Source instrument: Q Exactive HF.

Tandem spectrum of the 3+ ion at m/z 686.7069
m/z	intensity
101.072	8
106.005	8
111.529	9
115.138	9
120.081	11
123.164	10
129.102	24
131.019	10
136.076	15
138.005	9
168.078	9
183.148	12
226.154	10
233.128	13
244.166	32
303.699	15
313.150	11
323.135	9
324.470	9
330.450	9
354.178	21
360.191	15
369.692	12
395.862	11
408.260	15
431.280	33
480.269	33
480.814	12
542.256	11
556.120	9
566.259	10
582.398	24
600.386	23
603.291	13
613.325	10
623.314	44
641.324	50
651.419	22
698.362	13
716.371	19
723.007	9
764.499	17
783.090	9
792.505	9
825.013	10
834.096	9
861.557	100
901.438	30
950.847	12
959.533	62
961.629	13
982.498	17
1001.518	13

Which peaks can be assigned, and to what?
y2 +PK: 244.166
y5 +PKL: 582.398
y8 +PLS[Phospho]: 959.533
y8 2+: 480.269
b3 +SPQ: 313.150
b5 +QT: 542.256
b6 +V: 641.324
b8 +PY: 901.438
y1-H2O: 129.102
y2-H2O: 226.154
y6-H3PO4: 651.419
y7-H3PO4: 764.499
y8-H3PO4: 861.557
y8-H3PO4 2+: 431.280
y9-H3PO4 2+: 480.814
b6-H2O: 623.314
b9-H2O: 982.498
a6: 613.325
internal PQQ: 354.178
internal VPY: 360.191
internal PLS[Phospho]PK: 603.291
internal PLS[Phospho]PKL: 716.371
imm. Q: 101.072
imm. Y: 136.076

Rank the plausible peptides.
SPQQTVPYVVPLS[Phospho]PKLPK 99%

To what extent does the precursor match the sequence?
With a calculated m/z of 686.7060, the error comes to +1.3 ppm.

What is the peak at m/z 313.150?
Identity of m/z 313.150: b3 - the first 3 residues (SPQ), charge 1+.